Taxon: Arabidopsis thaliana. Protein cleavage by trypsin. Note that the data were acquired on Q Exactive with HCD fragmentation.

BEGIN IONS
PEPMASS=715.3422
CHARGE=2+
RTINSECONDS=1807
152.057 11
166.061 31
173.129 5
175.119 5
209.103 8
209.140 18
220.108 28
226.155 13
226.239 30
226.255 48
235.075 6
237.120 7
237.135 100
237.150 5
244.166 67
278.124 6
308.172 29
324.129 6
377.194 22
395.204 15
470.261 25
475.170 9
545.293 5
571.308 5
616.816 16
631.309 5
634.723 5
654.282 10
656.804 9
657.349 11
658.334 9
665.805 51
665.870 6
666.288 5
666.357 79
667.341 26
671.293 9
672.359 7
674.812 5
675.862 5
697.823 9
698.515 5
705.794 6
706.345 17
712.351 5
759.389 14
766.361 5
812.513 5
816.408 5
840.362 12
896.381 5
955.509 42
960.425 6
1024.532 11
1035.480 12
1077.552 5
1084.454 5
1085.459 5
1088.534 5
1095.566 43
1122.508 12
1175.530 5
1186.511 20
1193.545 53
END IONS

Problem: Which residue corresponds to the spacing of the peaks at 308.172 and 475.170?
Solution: For a gap of 166.998, the match is serine (S) with phosphorylation, with residue mass 166.998.

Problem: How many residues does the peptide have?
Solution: 13 residues.

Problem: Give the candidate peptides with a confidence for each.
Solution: VHAS[Phospho]PVSTTPEPK (prob. 99%)

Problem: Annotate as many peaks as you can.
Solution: 209.103 internal HA; 209.140 a2; 226.155 y2-H2O; 237.135 b2; 244.166 y2; 308.172 b3; 377.194 b4-H3PO4; 470.261 y4; 475.170 b4; 571.308 y5; 616.816 y12-H3PO4^2; 656.804 y12-H2O^2; 665.805 y12^2; 666.357 prec-H3PO4^2; 671.293 b6; 672.359 y6; 759.389 y7; 955.509 y9; 960.425 b9; 1024.532 y10-H3PO4; 1088.534 b11-H3PO4; 1095.566 y11-H3PO4; 1122.508 y10; 1175.530 y11-H2O; 1186.511 b11; 1193.545 y11